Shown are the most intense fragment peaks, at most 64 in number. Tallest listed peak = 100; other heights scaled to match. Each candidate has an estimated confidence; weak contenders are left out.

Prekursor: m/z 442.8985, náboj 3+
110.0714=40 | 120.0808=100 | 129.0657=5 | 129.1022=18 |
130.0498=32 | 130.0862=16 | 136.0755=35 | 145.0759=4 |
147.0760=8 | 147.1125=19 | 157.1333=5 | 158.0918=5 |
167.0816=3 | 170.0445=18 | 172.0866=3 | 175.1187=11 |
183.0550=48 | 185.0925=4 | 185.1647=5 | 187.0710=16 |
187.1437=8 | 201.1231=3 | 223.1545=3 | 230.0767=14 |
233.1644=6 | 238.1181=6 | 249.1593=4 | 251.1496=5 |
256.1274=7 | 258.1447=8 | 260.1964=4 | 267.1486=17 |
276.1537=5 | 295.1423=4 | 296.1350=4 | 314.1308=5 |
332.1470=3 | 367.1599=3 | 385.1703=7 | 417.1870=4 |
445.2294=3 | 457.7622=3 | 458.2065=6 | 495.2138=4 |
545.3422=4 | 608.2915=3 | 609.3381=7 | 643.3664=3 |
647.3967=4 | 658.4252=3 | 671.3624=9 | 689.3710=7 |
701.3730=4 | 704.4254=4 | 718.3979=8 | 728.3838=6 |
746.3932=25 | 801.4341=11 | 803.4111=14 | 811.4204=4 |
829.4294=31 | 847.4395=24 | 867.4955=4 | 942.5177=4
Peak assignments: imm. H (110.0714) | y1-H2O (129.0657) | y1-NH3 (130.0498) | imm. Y (136.0755) | y1 (147.0760) | y2-NH3 (187.0710) | b3 (296.1350) | y3 (367.1599) | b6 (609.3381) | a7 (718.3979) | b7-H2O (728.3838) | b7 (746.3932) | b8-H2O (829.4294) | b8 (847.4395) | b9-H2O (942.5177)
Best candidate: TGHSLLHTLYGQ (secure)
Formula: C59H91N17O18 | Explained intensity: 35% | Bond coverage: 6 of 11 | Precursor neutral mass: 1325.674 Da

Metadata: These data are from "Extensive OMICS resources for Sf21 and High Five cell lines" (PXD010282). The study covers Spodoptera frugiperda and Trichoplusia ni. Cleavage enzyme: trypsin. Fragment peaks have been charge-reduced to 1+ wherever their charge could be determined.